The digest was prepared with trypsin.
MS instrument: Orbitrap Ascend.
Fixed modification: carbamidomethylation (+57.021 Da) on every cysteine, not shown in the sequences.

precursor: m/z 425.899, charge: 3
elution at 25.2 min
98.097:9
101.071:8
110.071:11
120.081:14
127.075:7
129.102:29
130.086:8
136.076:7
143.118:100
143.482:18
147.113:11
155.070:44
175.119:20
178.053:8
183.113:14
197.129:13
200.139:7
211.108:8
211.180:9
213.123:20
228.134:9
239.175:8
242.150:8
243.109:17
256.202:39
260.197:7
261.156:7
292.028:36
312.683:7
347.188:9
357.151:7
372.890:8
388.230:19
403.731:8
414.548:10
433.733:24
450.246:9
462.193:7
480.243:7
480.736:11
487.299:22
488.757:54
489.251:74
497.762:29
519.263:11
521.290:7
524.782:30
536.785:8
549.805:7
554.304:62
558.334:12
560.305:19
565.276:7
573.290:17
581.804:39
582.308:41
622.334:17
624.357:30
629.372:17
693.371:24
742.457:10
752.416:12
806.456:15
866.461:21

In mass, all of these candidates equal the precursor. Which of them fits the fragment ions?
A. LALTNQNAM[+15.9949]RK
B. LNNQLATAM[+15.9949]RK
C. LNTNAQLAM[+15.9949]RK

LNNQLATAM[+15.9949]RK, candidate B.

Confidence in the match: secure, 99%
Ion assignments:
y(1)+ 147.113
y(3)+ 450.246
y(4)+ 521.290
y(5)+ 622.334
y(6)+ 693.371
y(6)++ 347.188
y(7)+ 806.456
y(7)++ 403.731
y(9)++ 524.782
y(10)++ 581.804
b(2)+ 228.134
y(1)-H2O+ 129.102
y(1)-NH3+ 130.086
y(5)-CH4SO+ 558.334
y(6)-CH4SO+ 629.372
y(7)-CH4SO+ 742.457
y(10)-CH4SO++ 549.805
y(10)-NH3++ 573.290
b(2)-NH3+ 211.108
a(2)+ 200.139
imm(Q) 101.071
y(10)++ isotope 582.308